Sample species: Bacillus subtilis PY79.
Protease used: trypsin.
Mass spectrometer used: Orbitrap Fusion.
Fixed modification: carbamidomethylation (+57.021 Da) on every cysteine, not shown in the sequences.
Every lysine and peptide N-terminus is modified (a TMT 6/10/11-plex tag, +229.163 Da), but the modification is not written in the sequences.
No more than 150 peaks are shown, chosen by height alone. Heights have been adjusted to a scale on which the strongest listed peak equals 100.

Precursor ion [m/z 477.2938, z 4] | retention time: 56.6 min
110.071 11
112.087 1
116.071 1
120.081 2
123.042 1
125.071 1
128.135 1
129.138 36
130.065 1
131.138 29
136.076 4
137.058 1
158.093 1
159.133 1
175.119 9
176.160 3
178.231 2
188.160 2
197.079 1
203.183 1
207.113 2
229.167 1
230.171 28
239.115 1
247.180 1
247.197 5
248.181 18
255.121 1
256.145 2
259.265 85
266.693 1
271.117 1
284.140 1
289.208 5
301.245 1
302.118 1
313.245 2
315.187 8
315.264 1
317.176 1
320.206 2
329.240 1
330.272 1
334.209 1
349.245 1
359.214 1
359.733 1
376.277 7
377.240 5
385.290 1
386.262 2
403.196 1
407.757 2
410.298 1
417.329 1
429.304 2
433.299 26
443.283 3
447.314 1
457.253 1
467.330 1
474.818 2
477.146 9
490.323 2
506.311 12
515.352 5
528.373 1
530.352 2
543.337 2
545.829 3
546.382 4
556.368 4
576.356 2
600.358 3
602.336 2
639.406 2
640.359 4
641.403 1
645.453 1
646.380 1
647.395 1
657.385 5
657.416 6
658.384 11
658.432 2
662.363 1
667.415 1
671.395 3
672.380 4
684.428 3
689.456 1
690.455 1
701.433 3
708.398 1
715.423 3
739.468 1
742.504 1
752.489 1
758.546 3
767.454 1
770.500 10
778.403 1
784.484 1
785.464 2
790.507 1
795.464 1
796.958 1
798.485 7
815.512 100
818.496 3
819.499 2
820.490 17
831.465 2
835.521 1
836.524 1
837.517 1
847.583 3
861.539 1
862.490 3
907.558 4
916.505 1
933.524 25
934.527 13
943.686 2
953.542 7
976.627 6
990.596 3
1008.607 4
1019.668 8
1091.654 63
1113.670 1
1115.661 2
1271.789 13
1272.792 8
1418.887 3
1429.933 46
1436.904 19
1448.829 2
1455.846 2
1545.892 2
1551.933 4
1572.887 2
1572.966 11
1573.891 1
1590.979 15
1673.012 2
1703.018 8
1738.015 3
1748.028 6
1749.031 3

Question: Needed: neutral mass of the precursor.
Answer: The m/z less the proton mass (1.00728), all multiplied by 4, is 1905.146 Da.

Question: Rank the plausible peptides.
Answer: FLKEDPWKR 0.99

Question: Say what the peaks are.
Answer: 175.119 -> y1; 266.693 -> y2 2+; 359.733 -> y3 2+; 815.512 -> y4; 377.240 -> b1; 490.323 -> b2; 847.583 -> b3; 976.627 -> b4; 1091.654 -> b5; 158.093 -> y1-NH3; 515.352 -> y2-NH3; 701.433 -> y3-NH3; 798.485 -> y4-NH3; 349.245 -> a1; 602.336 -> internal KED; 641.403 -> internal PWK; 715.423 -> internal LKED; 112.087 -> imm R-NH3; 120.081 -> imm F; 230.171 -> intact tag; 128.135 -> tag reporter; 129.138 -> tag reporter; 131.138 -> tag reporter
Further peaks fit a co-eluting peptide: VNITIHTAKPGM(+15.99)VIGK (5+, m/z 477.30): 376.277 -> y1; 433.299 -> y2; 443.283 -> b2; 546.382 -> y3; 556.368 -> b3; 645.453 -> y4; 657.416 -> b4; 770.500 -> b5; 907.558 -> b6; 1008.607 -> b7; 1436.904 -> b9; 1590.979 -> b11; 1738.015 -> b12